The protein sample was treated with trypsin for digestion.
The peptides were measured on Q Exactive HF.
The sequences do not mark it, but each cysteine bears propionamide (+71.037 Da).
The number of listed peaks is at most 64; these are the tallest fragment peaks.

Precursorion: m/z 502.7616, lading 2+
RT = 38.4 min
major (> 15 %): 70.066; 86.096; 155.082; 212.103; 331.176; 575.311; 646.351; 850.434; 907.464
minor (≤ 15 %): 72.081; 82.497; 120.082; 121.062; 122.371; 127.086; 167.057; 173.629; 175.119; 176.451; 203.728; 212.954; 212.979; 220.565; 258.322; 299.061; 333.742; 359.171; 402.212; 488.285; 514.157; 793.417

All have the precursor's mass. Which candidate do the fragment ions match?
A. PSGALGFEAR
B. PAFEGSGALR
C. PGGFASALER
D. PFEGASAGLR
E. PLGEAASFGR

Answer C: PGGFASALER.

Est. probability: 0.99
Peaks accounted for:
  175.119 y1
  488.285 y4
  575.311 y5
  646.351 y6
  793.417 y7
  850.434 y8
  907.464 y9
  155.082 b2
  212.103 b3
  359.171 b4
  127.086 a2
  331.176 a4
  70.066 Imm-P
  86.096 Imm-L/I
  120.082 Imm-F